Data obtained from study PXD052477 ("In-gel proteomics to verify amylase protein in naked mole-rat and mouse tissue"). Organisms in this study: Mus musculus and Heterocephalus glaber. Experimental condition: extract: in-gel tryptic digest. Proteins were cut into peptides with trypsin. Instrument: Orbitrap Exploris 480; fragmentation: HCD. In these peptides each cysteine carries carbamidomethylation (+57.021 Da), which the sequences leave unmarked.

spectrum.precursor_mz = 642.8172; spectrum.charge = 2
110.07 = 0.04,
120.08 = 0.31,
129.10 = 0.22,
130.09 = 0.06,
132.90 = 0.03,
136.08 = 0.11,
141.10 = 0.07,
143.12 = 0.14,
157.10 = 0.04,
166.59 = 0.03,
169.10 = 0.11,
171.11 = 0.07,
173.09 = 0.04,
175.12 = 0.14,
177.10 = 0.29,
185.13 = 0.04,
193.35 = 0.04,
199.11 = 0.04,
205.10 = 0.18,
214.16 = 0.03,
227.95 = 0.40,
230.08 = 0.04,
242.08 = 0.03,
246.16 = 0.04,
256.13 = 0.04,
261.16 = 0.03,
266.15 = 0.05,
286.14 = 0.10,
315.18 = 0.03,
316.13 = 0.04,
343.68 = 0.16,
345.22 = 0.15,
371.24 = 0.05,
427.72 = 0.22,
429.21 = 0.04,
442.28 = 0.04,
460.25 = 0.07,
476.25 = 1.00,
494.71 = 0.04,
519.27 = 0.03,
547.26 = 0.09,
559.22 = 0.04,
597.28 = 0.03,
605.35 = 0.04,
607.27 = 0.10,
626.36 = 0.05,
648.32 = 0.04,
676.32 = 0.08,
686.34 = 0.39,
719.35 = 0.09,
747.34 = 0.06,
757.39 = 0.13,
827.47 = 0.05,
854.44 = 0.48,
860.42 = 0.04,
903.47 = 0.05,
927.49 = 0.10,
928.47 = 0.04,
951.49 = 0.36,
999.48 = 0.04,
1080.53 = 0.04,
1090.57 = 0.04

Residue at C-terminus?
R (arginine).

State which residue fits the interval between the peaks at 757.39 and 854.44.
The spacing of 97.05 matches proline (P), whose residue mass is 97.05.

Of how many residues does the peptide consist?
The peptide is 12 residues long.

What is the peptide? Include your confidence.
- GFEPPAPEDLGR (prob. 99%)

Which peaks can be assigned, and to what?
120.08 imm. F, 141.10 internal-PA-CO, 143.12 internal-LG-CO, 169.10 internal-PA, 171.11 internal-LG, 175.12 y1, 177.10 a2, 205.10 b2, 266.15 internal-PPA, 286.14 internal-DLG, 316.13 b3-H2O, 343.68 y6(2+), 345.22 y3, 427.72 y8(2+), 460.25 y4, 476.25 y9(2+), 607.27 internal-PPAPED, 686.34 y6, 757.39 y7, 854.44 y8, 951.49 y9, 1080.53 y10

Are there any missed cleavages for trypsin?
The peptide contains none.

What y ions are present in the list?
y1, y3, y4, y6, y7, y8, y9 and y10.

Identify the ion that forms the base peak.
At m/z 476.25 the ion is y9(2+), which denotes the last 9 residues (PPAPEDLGR), charge 2+.

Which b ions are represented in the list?
b2.